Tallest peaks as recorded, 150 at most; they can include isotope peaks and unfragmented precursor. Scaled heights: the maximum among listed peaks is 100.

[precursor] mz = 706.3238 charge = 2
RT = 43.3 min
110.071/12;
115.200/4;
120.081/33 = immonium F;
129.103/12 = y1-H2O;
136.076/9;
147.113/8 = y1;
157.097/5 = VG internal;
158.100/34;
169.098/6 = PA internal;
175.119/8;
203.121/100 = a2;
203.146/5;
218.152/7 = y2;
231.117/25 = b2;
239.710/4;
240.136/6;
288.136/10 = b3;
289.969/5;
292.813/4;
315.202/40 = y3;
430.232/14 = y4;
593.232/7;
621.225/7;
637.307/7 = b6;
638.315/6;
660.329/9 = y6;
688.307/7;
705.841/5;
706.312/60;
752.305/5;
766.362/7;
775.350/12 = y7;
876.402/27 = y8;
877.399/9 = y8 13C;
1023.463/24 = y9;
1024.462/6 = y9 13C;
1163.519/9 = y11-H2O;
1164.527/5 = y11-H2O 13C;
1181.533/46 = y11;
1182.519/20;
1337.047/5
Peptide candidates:
- MVGTFTDTEDPAK [0.99]
Theoretical neutral mass: 1410.6337 Da
Mass error: -0.5 ppm
Protein: Retinol-binding protein 4 (RBP4, P02753)
Residues: 91-103
Protein's organism: Homo sapiens
Peptide ends: one end was not made by the enzyme
Order not fixed by the main ion series: M1-V2, T8-E9

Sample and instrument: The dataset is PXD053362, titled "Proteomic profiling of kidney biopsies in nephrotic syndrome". Sampled organism(s): Homo sapiens. Kidney biopsies from children and adults with idiopathic nephrotic syndrome, classified as minimal change disease or focal segmental glomerulosclerosis across three age groups, were laser-microdissected into glomeruli and tubulointerstitium and analysed by label-free proteomics. The aim was to find proteomic patterns related to histological pattern and age. Conditions of this sample: material: laser-microdissected kidney biopsy tissue (FFPE); clinical group: idiopathic nephrotic syndrome. The proteins underwent trypsin digestion. Acquisition details: instrument Orbitrap Exploris 480, fragmentation HCD.